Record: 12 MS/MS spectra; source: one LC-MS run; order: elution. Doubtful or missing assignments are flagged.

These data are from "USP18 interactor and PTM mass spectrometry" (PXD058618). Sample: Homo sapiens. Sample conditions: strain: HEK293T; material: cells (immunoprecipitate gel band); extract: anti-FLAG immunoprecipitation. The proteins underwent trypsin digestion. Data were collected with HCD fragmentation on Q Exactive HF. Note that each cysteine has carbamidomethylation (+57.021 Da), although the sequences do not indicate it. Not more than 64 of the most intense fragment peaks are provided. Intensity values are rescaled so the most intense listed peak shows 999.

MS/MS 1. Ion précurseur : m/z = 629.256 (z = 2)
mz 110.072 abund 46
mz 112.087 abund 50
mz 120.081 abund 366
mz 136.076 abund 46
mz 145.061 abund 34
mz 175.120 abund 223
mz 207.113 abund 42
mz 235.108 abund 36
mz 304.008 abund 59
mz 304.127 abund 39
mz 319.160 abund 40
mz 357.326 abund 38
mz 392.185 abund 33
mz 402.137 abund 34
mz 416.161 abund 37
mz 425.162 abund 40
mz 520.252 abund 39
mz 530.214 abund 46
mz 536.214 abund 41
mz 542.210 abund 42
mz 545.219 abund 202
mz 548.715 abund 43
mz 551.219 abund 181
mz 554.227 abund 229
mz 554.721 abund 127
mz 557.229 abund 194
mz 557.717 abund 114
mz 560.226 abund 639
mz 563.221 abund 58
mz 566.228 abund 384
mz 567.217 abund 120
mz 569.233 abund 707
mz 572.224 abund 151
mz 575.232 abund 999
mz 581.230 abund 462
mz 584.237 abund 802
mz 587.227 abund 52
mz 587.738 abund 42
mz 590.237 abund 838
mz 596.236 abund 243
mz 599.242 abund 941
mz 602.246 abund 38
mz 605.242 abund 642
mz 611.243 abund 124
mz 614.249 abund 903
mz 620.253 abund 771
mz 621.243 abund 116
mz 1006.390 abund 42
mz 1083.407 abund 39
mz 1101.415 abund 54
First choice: no reliable match

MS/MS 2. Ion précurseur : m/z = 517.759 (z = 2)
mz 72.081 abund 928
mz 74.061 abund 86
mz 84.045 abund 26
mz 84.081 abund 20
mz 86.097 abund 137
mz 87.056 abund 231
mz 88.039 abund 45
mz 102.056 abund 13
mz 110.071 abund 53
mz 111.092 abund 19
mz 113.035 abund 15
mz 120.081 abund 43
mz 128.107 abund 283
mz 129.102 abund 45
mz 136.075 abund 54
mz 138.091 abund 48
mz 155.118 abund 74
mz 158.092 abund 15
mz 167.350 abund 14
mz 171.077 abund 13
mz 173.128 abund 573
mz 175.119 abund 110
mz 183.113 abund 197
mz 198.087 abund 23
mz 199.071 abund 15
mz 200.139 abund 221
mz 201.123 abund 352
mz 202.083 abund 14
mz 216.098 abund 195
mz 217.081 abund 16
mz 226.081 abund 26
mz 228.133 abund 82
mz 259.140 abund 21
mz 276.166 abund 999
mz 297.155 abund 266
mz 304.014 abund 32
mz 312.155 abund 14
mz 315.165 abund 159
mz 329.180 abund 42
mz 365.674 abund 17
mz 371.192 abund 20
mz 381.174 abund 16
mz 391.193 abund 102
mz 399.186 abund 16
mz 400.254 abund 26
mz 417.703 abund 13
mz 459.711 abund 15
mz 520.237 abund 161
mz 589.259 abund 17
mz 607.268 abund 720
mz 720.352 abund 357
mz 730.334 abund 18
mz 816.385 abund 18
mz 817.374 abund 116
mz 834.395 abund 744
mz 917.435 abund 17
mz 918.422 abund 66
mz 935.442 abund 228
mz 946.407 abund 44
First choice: VTNLSEDTR (very high)
PTMs: none; Residues whose order the peaks leave open: none
Assigned peaks: imm. V (72.081), imm. T (74.061), imm. E-H2O (84.045), imm. L/I (86.097), imm. N (87.056), imm. D (88.039), imm. E (102.056), y1-NH3 (158.092), a2 (173.128), y1 (175.119), b2-H2O (183.113), int TN-H2O (198.087), int SE-H2O (199.071), int NL-CO (200.139), b2 (201.123), int TN (216.098), int SE (217.081), int NL (228.133), y2-NH3 (259.140), y2 (276.166), b3-H2O (297.155), b3 (315.165), int TNL (329.180), y3 (391.193), y7++ (417.703), y8-NH3++ (459.711), y4 (520.237), y5-H2O (589.259), y5 (607.268), y6 (720.352), y7-H2O (816.385), y7-NH3 (817.374), y7 (834.395), y8-H2O (917.435), y8-NH3 (918.422), y8 (935.442)

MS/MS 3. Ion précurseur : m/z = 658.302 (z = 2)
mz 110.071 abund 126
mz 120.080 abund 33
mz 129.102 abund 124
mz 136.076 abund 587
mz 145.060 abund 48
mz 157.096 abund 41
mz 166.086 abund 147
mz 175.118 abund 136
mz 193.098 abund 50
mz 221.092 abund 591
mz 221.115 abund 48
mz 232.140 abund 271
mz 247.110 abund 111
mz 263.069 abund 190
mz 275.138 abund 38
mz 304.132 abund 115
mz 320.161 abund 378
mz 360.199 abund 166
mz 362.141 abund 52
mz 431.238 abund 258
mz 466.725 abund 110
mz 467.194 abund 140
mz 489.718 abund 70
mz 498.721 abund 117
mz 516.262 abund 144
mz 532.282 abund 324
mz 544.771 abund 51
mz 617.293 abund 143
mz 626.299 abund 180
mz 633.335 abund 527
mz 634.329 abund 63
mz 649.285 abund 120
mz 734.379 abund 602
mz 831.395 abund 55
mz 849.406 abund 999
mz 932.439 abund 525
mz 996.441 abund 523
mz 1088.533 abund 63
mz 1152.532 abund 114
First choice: YGVM[Oxidation]DTTTAQGR (very high)
PTMs: oxidation on M4; Residues whose order the peaks leave open: none
Assigned peaks: int GV-CO (129.102), imm. Y (136.076), int GV (157.096), y1 (175.118), a2 (193.098), b2 (221.092), y2 (232.140), int VM[Oxidation] (247.110), int M[Oxidation]D (263.069), int GVM[Oxidation] (304.132), b3 (320.161), y3 (360.199), int VM[Oxidation]D (362.141), y4 (431.238), y9-CH4SO++ (466.725), b4 (467.194), y9-H2O++ (489.718), y9++ (498.721), y5 (532.282), precursor-CH4SO++ (626.299), y6 (633.335), y7 (734.379), y8-H2O (831.395), y8 (849.406), y9-CH4SO (932.439), y9 (996.441), y11-CH4SO (1088.533), y11 (1152.532)

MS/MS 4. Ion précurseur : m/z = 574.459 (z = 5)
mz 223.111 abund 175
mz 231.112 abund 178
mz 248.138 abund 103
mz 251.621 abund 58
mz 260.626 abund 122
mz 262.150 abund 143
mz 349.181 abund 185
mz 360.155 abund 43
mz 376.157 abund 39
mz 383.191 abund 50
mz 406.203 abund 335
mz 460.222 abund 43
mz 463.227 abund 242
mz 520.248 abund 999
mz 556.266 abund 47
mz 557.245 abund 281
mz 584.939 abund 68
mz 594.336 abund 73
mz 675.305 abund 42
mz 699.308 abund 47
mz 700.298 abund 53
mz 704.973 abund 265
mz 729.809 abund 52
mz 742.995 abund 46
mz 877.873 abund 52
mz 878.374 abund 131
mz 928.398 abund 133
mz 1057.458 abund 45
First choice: no reliable match

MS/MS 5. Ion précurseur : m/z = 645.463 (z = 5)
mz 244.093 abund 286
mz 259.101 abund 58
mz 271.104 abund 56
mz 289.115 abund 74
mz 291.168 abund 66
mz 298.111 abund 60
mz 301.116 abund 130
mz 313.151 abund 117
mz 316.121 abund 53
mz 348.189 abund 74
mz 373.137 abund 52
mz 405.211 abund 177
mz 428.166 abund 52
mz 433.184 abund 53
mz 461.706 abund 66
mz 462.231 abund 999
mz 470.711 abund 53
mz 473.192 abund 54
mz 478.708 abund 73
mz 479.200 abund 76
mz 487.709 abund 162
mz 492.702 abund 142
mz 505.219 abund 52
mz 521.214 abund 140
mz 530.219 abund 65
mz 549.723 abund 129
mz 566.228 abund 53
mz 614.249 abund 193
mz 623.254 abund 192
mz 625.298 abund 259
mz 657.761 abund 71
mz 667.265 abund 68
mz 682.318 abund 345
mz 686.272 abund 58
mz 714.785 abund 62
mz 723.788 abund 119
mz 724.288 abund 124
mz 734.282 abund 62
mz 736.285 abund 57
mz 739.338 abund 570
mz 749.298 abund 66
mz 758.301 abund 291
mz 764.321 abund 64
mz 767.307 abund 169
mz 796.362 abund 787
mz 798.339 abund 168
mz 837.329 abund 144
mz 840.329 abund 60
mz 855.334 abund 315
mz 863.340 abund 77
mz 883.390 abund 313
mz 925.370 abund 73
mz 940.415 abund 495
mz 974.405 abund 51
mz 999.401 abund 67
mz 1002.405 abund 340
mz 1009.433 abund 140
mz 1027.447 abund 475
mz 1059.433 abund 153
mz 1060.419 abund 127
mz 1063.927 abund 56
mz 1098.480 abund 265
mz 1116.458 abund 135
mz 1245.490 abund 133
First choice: GGSGGSHGGGSGFGGESGGSYGGGEEASGSGGGYGGGSGK (very high)
PTMs: none; Residues whose order the peaks leave open: G1-G4, S6-G12, S17-G19, G22-E26, S38-K40
Assigned peaks: int GGE (244.093), b4 (259.101), int SGGS (289.115), y3 (291.168), b5-H2O (298.111), int GGGE (301.116), y7++ (313.151), b5 (316.121), y4 (348.189), int GGEE (373.137), y5 (405.211), b12++ (428.166), y12-H2O++ (461.706), y6 (462.231), y12++ (470.711), b13-H2O++ (492.702), y13-H2O++ (505.219), b14-H2O++ (521.214), b14++ (530.219), b15-H2O++ (549.723), b16-H2O++ (614.249), b16++ (623.254), y7 (625.298), b17-H2O++ (657.761), y8 (682.318), b18-H2O++ (686.272), b19-H2O++ (714.785), b19++ (723.788), b19++ 13C (724.288), y9 (739.338), b20-H2O++ (758.301), y19++ (764.321), b20++ (767.307), y10 (796.362), b12-H2O (837.329), b12 (855.334), y11 (883.390), b24-H2O++ (925.370), y12 (940.415), a13 (974.405), b13 (1002.405), y13-H2O (1009.433), y13 (1027.447), b14 (1059.433), y14 (1098.480), b15 (1116.458), b16 (1245.490)

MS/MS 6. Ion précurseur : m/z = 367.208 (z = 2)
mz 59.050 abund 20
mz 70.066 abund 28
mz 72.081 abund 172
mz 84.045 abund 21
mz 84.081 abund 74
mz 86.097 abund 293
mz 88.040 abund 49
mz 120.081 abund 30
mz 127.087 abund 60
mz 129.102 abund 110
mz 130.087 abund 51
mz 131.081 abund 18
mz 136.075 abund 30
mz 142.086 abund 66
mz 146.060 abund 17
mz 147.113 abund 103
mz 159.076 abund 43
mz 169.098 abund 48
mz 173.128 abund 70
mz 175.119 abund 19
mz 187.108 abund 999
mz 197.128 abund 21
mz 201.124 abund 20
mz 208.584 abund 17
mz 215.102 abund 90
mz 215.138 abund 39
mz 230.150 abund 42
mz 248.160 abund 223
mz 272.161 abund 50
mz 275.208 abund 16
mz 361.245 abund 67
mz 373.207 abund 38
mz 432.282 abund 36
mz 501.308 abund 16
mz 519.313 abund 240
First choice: DVSALTK (very high)
PTMs: none; Residues whose order the peaks leave open: D1-V2
Assigned peaks: imm. V (72.081), imm. K-NH3 (84.081), imm. L/I (86.097), a1 (88.040), y1-H2O (129.102), y1-NH3 (130.087), int SA-CO (131.081), y1 (147.113), int SA (159.076), a2 (187.108), int LT-H2O (197.128), b2 (215.102), int LT (215.138), y2-H2O (230.150), y2 (248.160), int SAL (272.161), y3 (361.245), int SALT (373.207), y4 (432.282), y5-H2O (501.308), y5 (519.313)

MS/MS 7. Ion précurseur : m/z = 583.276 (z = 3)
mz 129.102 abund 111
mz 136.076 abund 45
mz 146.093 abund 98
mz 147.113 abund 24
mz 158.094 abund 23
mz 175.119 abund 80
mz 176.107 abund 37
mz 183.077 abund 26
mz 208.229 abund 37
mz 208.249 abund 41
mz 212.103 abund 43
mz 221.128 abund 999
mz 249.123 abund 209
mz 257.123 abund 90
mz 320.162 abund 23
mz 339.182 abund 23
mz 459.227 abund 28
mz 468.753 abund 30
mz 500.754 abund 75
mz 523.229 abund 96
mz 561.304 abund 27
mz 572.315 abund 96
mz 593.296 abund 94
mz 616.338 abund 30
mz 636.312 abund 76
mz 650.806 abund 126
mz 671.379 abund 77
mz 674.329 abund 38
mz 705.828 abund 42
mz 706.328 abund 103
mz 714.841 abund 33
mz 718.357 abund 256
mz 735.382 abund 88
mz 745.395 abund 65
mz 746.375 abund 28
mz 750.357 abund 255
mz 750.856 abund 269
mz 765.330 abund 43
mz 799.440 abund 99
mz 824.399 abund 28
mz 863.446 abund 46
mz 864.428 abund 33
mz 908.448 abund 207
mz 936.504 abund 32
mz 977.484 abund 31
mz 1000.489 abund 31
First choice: TFAQDGQHQVLSM[Oxidation]NR (very high)
PTMs: oxidation on M13; Residues whose order the peaks leave open: T1-F2, G6-Q7, S12-N14
Assigned peaks: y1-NH3 (158.094), y1 (175.119), a2 (221.128), b2 (249.123), b3 (320.162), y8-CH4SO++ (468.753), y8++ (500.754), y4 (523.229), y5-CH4SO (572.315), y10++ (593.296), y5 (636.312), y11++ (650.806), y12-H2O++ (705.828), y12-NH3++ (706.328), y12++ (714.841), y6-NH3 (718.357), y6 (735.382), y13++ (750.357), y13++ 13C (750.856), y7-CH4SO (799.440), y7 (863.446), y8-CH4SO (936.504), y8 (1000.489)

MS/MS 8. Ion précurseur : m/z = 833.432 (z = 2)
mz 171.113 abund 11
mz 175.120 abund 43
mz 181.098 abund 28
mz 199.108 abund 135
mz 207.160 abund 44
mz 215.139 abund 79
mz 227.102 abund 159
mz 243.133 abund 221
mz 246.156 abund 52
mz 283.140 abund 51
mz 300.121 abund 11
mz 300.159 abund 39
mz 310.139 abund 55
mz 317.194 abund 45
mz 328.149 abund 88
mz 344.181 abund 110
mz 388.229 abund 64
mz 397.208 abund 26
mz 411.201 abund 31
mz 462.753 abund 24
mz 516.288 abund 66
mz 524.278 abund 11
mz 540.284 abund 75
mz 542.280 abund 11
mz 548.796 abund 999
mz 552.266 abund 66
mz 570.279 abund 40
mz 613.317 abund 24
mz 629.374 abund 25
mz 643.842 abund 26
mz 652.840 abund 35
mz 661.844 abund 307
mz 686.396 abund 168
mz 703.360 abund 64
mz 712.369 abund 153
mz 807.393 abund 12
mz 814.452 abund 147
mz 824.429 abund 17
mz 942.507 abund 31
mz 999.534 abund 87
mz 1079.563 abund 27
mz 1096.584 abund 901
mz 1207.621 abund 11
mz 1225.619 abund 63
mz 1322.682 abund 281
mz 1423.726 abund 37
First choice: LETPEPGQQGLQAAAR (very high)
PTMs: none; Residues whose order the peaks leave open: L1-E2
Assigned peaks: int GL (171.113), y1 (175.120), int TP-H2O (181.098), int TP (199.108), a2 (215.139), int PE (227.102), b2 (243.133), y2 (246.156), int PGQ (283.140), int ETP-H2O (310.139), y3 (317.194), int ETP (328.149), b3 (344.181), y4 (388.229), int PGQQ (411.201), y5 (516.288), y11-NH3++ (540.284), a5 (542.280), y11++ (548.796), b5-H2O (552.266), b5 (570.279), y12++ (613.317), y6 (629.374), y13-H2O++ (652.840), y13++ (661.844), y7 (686.396), y14-H2O++ (703.360), y14++ (712.369), y8 (814.452), precursor-H2O++ (824.429), y9 (942.507), y10 (999.534), y11-NH3 (1079.563), y11 (1096.584), y12-H2O (1207.621), y12 (1225.619), y13 (1322.682), y14 (1423.726)

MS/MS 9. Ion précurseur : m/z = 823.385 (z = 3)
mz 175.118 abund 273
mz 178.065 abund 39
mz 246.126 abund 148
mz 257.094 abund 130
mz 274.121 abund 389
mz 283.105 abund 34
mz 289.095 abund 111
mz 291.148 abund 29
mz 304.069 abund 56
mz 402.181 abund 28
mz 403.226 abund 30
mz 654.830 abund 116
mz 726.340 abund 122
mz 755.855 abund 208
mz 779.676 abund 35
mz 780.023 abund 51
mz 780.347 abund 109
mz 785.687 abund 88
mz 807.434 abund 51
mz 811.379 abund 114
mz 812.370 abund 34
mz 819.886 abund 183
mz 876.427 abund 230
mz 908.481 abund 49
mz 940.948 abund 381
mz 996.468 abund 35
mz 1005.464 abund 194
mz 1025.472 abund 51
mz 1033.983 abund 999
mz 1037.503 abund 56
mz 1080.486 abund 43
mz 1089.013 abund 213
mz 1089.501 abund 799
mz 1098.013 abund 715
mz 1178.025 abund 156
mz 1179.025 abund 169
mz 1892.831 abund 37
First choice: LCQGEELQSDRDETGAYLIDR (very high)
PTMs: only the fixed ones; Residues whose order the peaks leave open: S9-D10, R11-E13, G15-L18, I19-D20
Assigned peaks: y1 (175.118), a2 (246.126), b2 (274.121), int CQ (289.095), b3 (402.181), y3 (403.226), y11++ (654.830), y13++ (755.855), y20+++ (785.687), y7 (807.434), y14-NH3++ (811.379), y14++ (819.886), y15++ (876.427), y8 (908.481), y16++ (940.948), y17-H2O++ (996.468), y17++ (1005.464), y18-NH3++ (1025.472), y18++ (1033.983), y19-H2O++ (1089.013), y19-NH3++ (1089.501), y19++ (1098.013), y20++ (1178.025)

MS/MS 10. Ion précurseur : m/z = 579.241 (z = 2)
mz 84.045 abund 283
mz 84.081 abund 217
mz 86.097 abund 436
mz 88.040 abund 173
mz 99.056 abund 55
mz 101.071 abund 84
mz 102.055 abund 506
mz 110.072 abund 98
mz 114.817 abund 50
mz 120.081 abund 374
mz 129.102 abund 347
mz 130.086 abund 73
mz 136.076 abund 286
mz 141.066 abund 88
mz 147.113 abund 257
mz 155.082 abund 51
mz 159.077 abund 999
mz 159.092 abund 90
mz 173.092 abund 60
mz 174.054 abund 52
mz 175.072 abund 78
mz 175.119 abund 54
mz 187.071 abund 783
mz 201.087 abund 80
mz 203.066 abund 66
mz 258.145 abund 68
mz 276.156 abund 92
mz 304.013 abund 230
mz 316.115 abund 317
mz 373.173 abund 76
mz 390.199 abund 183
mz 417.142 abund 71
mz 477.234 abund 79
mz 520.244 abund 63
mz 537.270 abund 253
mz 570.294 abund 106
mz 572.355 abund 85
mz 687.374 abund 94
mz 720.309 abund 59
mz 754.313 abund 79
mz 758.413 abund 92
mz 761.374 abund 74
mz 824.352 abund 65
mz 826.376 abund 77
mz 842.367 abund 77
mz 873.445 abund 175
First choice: unassigned

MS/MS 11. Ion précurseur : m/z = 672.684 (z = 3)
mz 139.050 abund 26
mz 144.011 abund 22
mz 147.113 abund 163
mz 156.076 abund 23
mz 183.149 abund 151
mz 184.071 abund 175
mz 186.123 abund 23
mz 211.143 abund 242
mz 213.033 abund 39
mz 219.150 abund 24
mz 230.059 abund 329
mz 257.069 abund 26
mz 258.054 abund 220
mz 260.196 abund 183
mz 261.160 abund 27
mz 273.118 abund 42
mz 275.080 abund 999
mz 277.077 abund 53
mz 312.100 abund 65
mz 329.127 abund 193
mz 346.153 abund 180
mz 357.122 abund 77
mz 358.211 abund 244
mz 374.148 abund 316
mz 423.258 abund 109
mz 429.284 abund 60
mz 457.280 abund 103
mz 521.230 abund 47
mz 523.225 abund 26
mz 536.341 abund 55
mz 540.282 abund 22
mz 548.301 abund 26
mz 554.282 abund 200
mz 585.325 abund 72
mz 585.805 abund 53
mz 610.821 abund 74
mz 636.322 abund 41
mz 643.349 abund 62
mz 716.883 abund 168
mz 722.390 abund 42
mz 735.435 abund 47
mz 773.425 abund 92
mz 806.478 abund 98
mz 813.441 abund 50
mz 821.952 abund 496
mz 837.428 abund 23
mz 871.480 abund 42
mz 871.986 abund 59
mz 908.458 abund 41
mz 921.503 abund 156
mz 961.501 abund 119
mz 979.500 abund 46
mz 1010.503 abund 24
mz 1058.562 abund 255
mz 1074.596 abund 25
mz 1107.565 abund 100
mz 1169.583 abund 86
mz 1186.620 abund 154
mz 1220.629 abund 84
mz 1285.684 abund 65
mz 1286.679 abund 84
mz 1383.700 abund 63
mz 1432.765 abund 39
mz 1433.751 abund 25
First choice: CNVPLFVQHDAAQLYLK (very high)
PTMs: only the fixed ones; Residues whose order the peaks leave open: C1-N2, A12-Q13
Assigned peaks: y1 (147.113), int PL-CO (183.149), int PL (211.143), b2-H2O (257.069), b2-NH3 (258.054), y2 (260.196), int LF (261.160), b2 (275.080), a3 (346.153), b3-NH3 (357.122), int PLF (358.211), b3 (374.148), y3 (423.258), int VPLF (457.280), y4 (536.341), y14+++ (548.301), y11++ (643.349), y12++ (716.883), y6 (735.435), y13++ (773.425), y7 (806.478), y14-NH3++ (813.441), y14++ (821.952), y15++ (871.480), y15++ 13C (871.986), y8 (921.503), y9 (1058.562), y10-NH3 (1169.583), y10 (1186.620), y11 (1285.684), y11 13C (1286.679), y12 (1432.765)

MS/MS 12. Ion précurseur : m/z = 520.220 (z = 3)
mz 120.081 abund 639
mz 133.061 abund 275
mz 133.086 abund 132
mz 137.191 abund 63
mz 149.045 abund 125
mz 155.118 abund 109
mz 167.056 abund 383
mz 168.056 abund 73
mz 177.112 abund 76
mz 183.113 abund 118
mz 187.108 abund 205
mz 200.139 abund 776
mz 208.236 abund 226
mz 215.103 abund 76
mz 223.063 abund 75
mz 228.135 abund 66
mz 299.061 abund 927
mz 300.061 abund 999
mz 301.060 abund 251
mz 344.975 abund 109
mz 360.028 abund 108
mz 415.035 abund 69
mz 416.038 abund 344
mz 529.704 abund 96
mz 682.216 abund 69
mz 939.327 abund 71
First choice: no confident match